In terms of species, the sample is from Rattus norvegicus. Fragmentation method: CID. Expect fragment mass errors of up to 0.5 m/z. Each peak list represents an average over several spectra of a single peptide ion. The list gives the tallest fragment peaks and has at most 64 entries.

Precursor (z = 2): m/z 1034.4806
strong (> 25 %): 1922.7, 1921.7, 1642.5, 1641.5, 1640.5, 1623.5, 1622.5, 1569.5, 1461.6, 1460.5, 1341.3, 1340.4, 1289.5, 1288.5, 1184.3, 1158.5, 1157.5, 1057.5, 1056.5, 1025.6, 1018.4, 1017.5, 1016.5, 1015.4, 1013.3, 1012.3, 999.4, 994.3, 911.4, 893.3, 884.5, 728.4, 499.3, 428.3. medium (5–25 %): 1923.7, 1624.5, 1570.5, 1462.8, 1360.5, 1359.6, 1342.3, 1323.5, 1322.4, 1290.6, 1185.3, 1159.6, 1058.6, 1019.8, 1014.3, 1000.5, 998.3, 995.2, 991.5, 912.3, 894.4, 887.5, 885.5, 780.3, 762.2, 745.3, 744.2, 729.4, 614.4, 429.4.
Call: SYDEITAMTGDGVNDAPALK - very strong, 99%
Modifications: none
Molecular formula: C87H138N22O34S
Calculated mass: 2066.9467 Da
Protein: Sarcoplasmic/endoplasmic reticulum calcium ATPase 1 (Atp2a1, Q64578)
Position in protein: 693-712
Protein's organism: Rattus norvegicus
Stretches of unproven order: S1-I5, G12-V13, P17-L19
Marked peaks:
- y4, 428.3
- y4 isotope, 429.4
- y5, 499.3
- y6, 614.4
- y7, 728.4
- y7 isotope, 729.4
- b7-H2O, 762.2
- b7, 780.3
- y9, 884.5
- y9 isotope, 885.5
- b8-H2O, 893.3
- b8-H2O isotope, 894.4
- b8, 911.4
- b8 isotope, 912.3
- b9-H2O, 994.3
- b9-H2O isotope, 995.2
- y10, 999.4
- y10 isotope, 1000.5
- b9, 1012.3
- b9 isotope, 1013.3
- precursor-H2O^2+, 1025.6
- y11, 1056.5
- y11 isotope, 1057.5
- y12, 1157.5
- y12 isotope, 1158.5
- b11, 1184.3
- b11 isotope, 1185.3
- y13, 1288.5
- y13 isotope, 1289.5
- b13-H2O, 1322.4
- b13-H2O isotope, 1323.5
- b13, 1340.4
- b13 isotope, 1341.3
- y14, 1359.6
- y14 isotope, 1360.5
- y15, 1460.5
- y15 isotope, 1461.6
- b15, 1569.5
- b15 isotope, 1570.5
- b16-H2O, 1622.5
- b16-H2O isotope, 1623.5
- b16, 1640.5
- b16 isotope, 1641.5
- b19, 1921.7
- b19 isotope, 1922.7